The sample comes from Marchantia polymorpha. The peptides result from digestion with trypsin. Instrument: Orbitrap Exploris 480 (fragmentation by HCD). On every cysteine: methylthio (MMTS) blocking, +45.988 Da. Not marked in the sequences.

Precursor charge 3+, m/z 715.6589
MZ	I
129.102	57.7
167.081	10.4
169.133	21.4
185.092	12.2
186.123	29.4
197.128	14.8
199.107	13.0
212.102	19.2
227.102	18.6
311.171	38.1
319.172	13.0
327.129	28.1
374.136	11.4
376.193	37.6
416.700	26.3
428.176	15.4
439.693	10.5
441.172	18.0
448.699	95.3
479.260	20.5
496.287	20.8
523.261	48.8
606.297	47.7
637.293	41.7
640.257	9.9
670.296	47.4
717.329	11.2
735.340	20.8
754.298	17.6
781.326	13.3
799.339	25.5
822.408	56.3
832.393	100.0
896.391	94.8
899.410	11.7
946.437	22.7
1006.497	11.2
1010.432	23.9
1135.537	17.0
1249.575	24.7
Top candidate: GKPVNPNDPSENPEM(ox)FGGSR
Match confidence: confident, 99%
PTMs: oxidation on M15
Calculated monoisotopic mass: 2143.9593 Da
Intensity explained: 92%
Backbone bonds with an ion: 11 of 19
Observed mass: 2143.955 Da
Order not fixed by the main ion series: G1-K2, P3-N5, P6-D8, P9-S10, G18-R20
Assignments:
832.393	y8-CH4SO
448.699	y8(2+)
896.391	y8
822.408	b8
523.261	y5
606.297	y6-CH4SO
670.296	y6
637.293	int(PVNPND)
311.171	int(PVN)
376.193	y4
186.123	b2
327.129	int(PND)
416.700	y8-CH4SO(2+)
799.339	y7
1249.575	b12
1010.432	y9
946.437	y9-CH4SO
169.133	int(PV-CO)
496.287	b5
735.340	y7-CH4SO
479.260	b5-NH3
212.102	int(NP)
227.102	int(PE)
441.172	int(NPND)
1135.537	b11
428.176	int(PSEN)
197.128	int(PV)
781.326	y7-H2O
319.172	y3
199.107	int(PE-CO)
185.092	int(PS)
374.136	int(PEM(ox))
1006.497	b10
439.693	y8-H2O(2+)
167.081	int(PS-H2O)
640.257	int(PNDPSE)